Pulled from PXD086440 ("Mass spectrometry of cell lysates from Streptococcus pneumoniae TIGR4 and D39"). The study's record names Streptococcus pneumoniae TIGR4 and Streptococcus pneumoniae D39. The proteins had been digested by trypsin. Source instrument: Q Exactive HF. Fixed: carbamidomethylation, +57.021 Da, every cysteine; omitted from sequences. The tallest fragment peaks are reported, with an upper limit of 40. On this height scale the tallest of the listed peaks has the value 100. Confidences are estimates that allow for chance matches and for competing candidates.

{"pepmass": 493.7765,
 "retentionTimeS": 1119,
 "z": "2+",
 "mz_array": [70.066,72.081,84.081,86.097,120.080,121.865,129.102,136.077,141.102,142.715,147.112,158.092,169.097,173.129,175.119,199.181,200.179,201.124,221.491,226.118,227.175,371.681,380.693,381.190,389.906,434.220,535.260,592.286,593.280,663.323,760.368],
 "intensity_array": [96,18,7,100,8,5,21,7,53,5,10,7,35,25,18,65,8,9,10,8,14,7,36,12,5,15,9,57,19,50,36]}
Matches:
1. IIPAGTGMAR (0.99)
Molecular formula: C42H75N13O12S; Theoretical neutral mass: 985.5379 Da; Matched intensity: 78%; Cleavages seen: 6 of 9; Species: Streptococcus pneumoniae; Precursor neutral mass: 985.538 Da; Residues the ladder does not order: G7-A9
Peak labels: 70.07 (Imm-P); 86.10 (Imm-L/I); 141.10 (int(PA-CO)); 158.09 (y1-NH3); 169.10 (int(PA)); 175.12 (y1); 199.18 (a2); 226.12 (int(PAG)); 227.18 (b2); 371.68 (y8-H2O²⁺); 380.69 (y8²⁺); 434.22 (y4); 535.26 (y5); 592.29 (y6); 663.32 (y7); 760.37 (y8)